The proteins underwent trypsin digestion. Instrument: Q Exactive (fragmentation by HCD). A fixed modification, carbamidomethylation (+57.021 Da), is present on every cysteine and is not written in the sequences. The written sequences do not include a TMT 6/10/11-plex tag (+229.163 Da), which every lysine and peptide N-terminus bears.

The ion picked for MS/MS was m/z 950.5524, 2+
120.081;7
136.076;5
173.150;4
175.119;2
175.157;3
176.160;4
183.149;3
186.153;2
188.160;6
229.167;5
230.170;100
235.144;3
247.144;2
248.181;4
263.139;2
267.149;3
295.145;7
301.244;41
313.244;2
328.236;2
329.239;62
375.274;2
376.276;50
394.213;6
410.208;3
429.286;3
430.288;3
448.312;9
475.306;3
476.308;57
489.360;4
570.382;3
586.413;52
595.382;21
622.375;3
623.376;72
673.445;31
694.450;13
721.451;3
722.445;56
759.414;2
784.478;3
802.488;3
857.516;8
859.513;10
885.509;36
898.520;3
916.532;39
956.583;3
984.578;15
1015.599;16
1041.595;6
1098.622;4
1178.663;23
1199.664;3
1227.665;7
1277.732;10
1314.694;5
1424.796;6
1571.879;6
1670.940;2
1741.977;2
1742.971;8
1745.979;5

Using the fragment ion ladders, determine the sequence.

Precursor record: m/z 950.5524 | charge 2+ | neutral mass 1899.090 Da.

Reading from the C-terminal end, the y series starts at water plus a proton (19.018):
y1 376.276: +357.258 = K(+229.16)
y2 489.360: +113.084 = L/I
y3 586.413: +97.053 = P
y4 673.445: +87.032 = S
y5 802.488: +129.043 = E
y6 859.513: +57.025 = G
y7 916.532: +57.019 = G
y8 1015.599: +99.067 = V
y9 1178.663: +163.064 = Y
y10 1277.732: +99.069 = V
y11 1424.796: +147.064 = F
y12 1571.879: +147.083 = F
What is left from the last y ion to MH+: 328.22 = V with the terminal +229.16

Series: b; read from: N-terminus; start: a proton (1.007):
b1 329.239: +328.232 = V with the terminal +229.16
b2 476.308: +147.069 = F
b3 623.376: +147.068 = F
b4 722.445: +99.069 = V
b5 885.509: +163.064 = Y
b6 984.578: +99.069 = V
b7 1041.595: +57.017 = G
b8 1098.622: +57.027 = G
b9 1227.665: +129.043 = E
b10 1314.694: +87.029 = S
Going from the last b ion to the whole peptide (MH+ minus water): 567.39 = a gap, left open

The matched peptide is VFFVYVGGESPLK, calculated mass 1899.091 Da. These steps cannot tell L from I.

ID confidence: secure
Peak identities: imm. F (120.081) | imm. Y (136.076) | intact tag (230.170) | internal VY-CO (235.144) | internal FV (247.144) | internal VY (263.139) | internal FF-CO (267.149) | internal FF (295.145) | a1 (301.244) | b1 (329.239) | y1 (376.276) | internal FFV (394.213) | internal FVY (410.208) | a2 (448.312) | b2 (476.308) | y2 (489.360) | y3 (586.413) | a3 (595.382) | b3 (623.376) | y4 (673.445) | a4 (694.450) | b4 (722.445) | y5-H2O (784.478) | y5 (802.488) | a5 (857.516) | y6 (859.513) | b5 (885.509) | y7-H2O (898.520) | y7 (916.532) | a6 (956.583) | b6 (984.578) | y8 (1015.599) | b7 (1041.595) | b8 (1098.622) | y9 (1178.663) | a9 (1199.664) | b9 (1227.665) | y10 (1277.732) | b10 (1314.694) | y11 (1424.796) | y12 (1571.879)